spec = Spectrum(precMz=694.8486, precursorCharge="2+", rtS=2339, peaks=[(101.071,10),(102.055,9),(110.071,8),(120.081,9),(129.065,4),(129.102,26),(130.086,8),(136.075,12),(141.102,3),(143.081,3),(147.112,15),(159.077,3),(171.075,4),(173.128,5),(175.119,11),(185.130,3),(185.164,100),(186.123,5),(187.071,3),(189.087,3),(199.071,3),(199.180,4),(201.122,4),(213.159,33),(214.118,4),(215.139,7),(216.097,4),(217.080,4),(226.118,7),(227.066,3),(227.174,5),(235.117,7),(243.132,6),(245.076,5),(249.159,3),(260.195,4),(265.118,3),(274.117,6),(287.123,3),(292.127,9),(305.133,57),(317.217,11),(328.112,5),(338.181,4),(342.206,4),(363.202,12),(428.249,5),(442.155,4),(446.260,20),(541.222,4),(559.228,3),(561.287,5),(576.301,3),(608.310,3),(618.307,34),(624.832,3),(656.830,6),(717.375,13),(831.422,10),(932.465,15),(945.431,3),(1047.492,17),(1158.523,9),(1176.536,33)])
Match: VIEDTNVGDEGLK, secure
Modifications: none
Elemental formula: C58H97N15O24
Precursor mass error: -0.3 ppm
Backbone bonds with an ion: 11 of 12
Annotated peaks: imm(E) 102.055, y1-H2O+ 129.102, y1-NH3+ 130.086, y1+ 147.112, internal EG-CO 159.077, a2+ 185.164, internal NV-CO 186.123, internal EG 187.071, internal DT-CO 189.087, internal DT-H2O 199.071, b2+ 213.159, internal NV 214.118, internal IE-CO 215.139, internal TN 216.097, internal DT 217.080, internal ED-H2O 227.066, internal IE 243.132, internal ED 245.076, y2+ 260.195, y3+ 317.217, y4-H2O+ 428.249, y4+ 446.260, y5+ 561.287, y6+ 618.307, y7+ 717.375, y8+ 831.422, y9+ 932.465, y10+ 1047.492, y11-H2O+ 1158.523, y11+ 1176.536

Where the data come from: Species: Drosophila melanogaster. The digest was prepared with trypsin. Fragment spectra were generated by HCD and measured on Q Exactive.